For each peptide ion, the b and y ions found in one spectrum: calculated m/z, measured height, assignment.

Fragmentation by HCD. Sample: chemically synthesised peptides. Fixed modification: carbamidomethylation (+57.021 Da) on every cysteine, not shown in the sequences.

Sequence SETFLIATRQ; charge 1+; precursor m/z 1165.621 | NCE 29
303.178 9 y2
318.130 12 b3
404.225 13 y3
465.198 29 b4
475.262 18 y4
578.282 63 b5
588.346 10 y5
691.366 32 b6
701.430 8 y6
762.403 14 b7
848.499 10 y7
863.451 8 b8
949.547 100 y8
1019.552 99 b9

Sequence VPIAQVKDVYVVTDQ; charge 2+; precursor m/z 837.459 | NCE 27
147.076 85 y1
197.128 27 b2
262.103 52 y2
310.213 20 b3
363.151 73 y3
381.250 16 b4
462.219 37 y4
475.787 4 b9^2
509.308 37 b5
557.319 41 b10^2
561.288 6 y5
606.853 85 b11^2
608.377 49 b6
656.387 46 b12^2
706.911 30 b13^2
724.351 4 y6
736.472 13 b7
764.424 63 b14^2
787.925 4 y14^2
851.499 15 b8
950.567 39 b9
1066.542 6 y9
1113.630 61 b10
1165.610 6 y10
1212.699 100 b11
1293.668 4 y11
1311.767 86 b12
1364.706 11 y12
1412.815 13 b13
1477.790 4 y13
1527.842 9 b14

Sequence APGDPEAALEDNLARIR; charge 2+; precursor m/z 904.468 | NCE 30
175.119 3 y1
341.146 3 b4
567.241 1 b6
621.352 4 y11^2
734.399 100 y13^2
742.468 7 y6
820.424 5 y15^2
868.950 2 y16^2
1066.469 2 b11

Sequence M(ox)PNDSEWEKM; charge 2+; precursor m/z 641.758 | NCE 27
150.058 19 y1
245.095 31 b2
278.153 100 y2
359.138 7 b3
407.196 31 y3
474.165 10 b4
561.197 5 b5
567.232 7 b9^2
568.240 44 y9^2
593.275 38 y4
690.240 28 b6
722.318 12 y5
809.350 29 y6
876.319 24 b7
924.377 30 y7
1005.362 58 b8
1038.420 55 y8
1135.472 35 y9

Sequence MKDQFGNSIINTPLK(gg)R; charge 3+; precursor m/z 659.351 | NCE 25
175.119 6 y1
260.143 6 b2
314.200 19 y4^2
364.724 8 y5^2
375.170 2 b3
411.184 1 b7^2
417.257 2 y2
421.746 5 y6^2
454.700 10 b8^2
478.288 10 y7^2
503.228 4 b4
511.242 8 b9^2
530.341 3 y3
567.784 7 b10^2
624.806 10 b11^2
627.394 100 y4
663.878 3 y11^2
675.330 16 b12^2
707.318 2 b6
728.441 31 y5
737.412 3 y12^2
821.361 5 b7
842.484 74 y6
858.955 4 y14^2
908.393 22 b8
923.003 3 y15^2
955.568 36 y7
1021.477 40 b9
1134.561 14 b10
1248.604 4 b11
1349.652 4 b12

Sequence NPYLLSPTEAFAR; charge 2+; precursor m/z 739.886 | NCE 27
175.119 2 y1
212.103 17 b2
246.156 2 y2
375.166 48 b3
393.224 1 y3
396.206 4 y7^2
439.722 1 y8^2
464.262 4 y4
488.250 35 b4
601.334 16 b5
634.338 2 y11^2
682.864 13 y12^2
688.366 10 b6
694.352 3 y6
791.405 69 y7
878.437 100 y8
991.521 94 y9
1104.605 42 y10
1267.668 15 y11

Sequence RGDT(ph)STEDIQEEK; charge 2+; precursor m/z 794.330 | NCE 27
147.113 36 y1
214.130 12 b2
276.155 58 y2
329.157 42 b3
405.198 36 y3
510.171 41 b4
533.257 44 y4
646.341 95 y5
656.756 19 b11^2
761.368 26 y6
827.293 23 b7
890.410 14 y7
942.320 100 b8
991.458 14 y8
1055.404 58 b9
1078.490 96 y9
1183.463 44 b10
1259.504 15 y10
1312.505 57 b11
1441.548 41 b12

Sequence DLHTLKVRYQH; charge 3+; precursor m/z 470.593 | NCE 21
156.077 50 y1
229.118 10 b2
366.177 30 b3
472.277 20 y7^2
522.801 100 y8^2
591.331 100 y9^2
627.851 50 b10^2

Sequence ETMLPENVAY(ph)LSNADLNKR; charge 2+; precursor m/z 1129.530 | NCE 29
175.119 5 y1
231.098 3 b2
362.138 24 b3
417.257 4 y3
475.222 5 b4
530.341 13 y4
645.368 9 y5
716.405 5 y6
779.375 3 y13^2
830.448 8 y7
892.422 100 y15^2
917.480 20 y8
948.964 16 y16^2
985.466 3 b9
1014.485 4 y17^2
1273.594 14 y10
1344.631 26 y11
1443.699 9 y12
1557.742 4 y13
1783.837 25 y15

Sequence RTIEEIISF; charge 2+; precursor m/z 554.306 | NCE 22
166.086 29 y1
253.118 84 y2
366.202 8 y3
371.708 9 b6^2
428.250 13 b7^2
471.766 21 b8^2
500.283 2 b4
629.325 9 b5
742.409 48 b6
855.493 100 b7
942.525 25 b8

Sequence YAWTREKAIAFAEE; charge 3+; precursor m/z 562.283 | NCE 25
148.060 100 y1
235.108 22 b2
277.103 13 y2
348.140 4 y3
421.187 5 b3
503.759 3 b8^2
522.235 1 b4
560.301 6 b9^2
595.819 17 b10^2
632.830 2 y11^2
669.354 35 b11^2
678.336 5 b5
704.872 62 b12^2
725.870 17 y12^2
761.388 6 y13^2
769.394 62 b13^2
807.378 5 b6
935.473 3 b7
1006.510 4 b8
1007.504 1 y9
1119.595 3 b9
1190.632 2 b10